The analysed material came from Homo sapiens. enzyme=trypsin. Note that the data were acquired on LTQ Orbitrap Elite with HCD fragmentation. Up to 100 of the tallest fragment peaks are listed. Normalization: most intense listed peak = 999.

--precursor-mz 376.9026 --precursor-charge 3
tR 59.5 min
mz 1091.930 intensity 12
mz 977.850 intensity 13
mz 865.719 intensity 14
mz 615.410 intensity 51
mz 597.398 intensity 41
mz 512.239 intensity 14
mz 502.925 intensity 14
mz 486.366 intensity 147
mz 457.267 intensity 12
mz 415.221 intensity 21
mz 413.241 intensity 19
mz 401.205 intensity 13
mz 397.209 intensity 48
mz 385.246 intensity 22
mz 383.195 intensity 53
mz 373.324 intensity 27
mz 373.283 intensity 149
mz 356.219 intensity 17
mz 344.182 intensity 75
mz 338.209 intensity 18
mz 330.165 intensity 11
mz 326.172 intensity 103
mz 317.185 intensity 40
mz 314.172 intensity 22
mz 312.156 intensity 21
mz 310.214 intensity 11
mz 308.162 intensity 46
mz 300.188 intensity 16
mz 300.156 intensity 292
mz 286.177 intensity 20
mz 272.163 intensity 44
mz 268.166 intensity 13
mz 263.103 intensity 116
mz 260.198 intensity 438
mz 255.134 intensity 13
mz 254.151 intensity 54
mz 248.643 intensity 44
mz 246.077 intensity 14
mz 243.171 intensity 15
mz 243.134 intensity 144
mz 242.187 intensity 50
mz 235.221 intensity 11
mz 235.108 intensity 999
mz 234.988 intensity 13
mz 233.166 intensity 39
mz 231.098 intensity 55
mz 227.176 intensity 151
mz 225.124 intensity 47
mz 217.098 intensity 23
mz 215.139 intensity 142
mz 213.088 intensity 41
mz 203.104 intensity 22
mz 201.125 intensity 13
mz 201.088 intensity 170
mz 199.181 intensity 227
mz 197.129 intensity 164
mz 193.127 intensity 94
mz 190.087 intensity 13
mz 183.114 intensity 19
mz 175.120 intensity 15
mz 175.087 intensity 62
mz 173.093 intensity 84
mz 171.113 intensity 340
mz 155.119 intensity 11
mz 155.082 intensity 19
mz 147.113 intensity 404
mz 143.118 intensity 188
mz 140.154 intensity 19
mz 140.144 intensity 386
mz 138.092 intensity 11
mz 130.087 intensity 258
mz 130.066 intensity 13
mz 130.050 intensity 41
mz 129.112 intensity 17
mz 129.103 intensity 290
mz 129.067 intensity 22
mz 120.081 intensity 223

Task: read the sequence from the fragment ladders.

Precursor record: m/z 376.9026 | charge 3+ | neutral mass 1127.686 Da.

y ladder, read from the C-terminal end, beginning with water plus a proton (19.018):
y1 147.113: +128.095 = K
y2 260.198: +113.085 = L/I
y3 373.283: +113.085 = L/I
y4 486.366: +113.083 = L/I
y5 615.410: +129.044 = E
How far from the last y ion to MH+? 513.28 = unidentified residues

b ions in order from the N-terminus, measured from a proton (1.007):
b2 171.113: +170.106 = perhaps A + V, or G + L/I (order unknown)
b3 300.156: +129.043 = E
b4 413.241: +113.085 = L/I

Given the precursor mass, the b ion at 413.241 and the y ion at 615.410 break bonds that are 101.05 apart: T

So far the sequence reads <gap 170.106>ELTELLLK, with masses in place of the unread parts. Mass does not tell L from I, so L stands for either.

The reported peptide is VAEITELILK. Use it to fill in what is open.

VA accounts for the 170.106 gap (calc. 170.106).
Calculated mass 1127.680 Da; observed 1127.686 Da.

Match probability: 99%
Fragment assignments:
y1+: 147.113
y2+: 260.198
y3+: 373.283
y4+: 486.366
y5+: 615.410
b2+: 171.113
b3+: 300.156
b4+: 413.241
y1-H2O+: 129.103
y1-NH3+: 130.087
y2-H2O+: 242.187
y2-NH3+: 243.171
y5-H2O+: 597.398
a2+: 143.118
a3+: 272.163
a4+: 385.246
int AEI: 314.172
int EIT-H2O: 326.172
int ELI-H2O: 338.209
int EIT: 344.182
int ELI: 356.219
int AEIT: 415.221
int ITEL: 457.267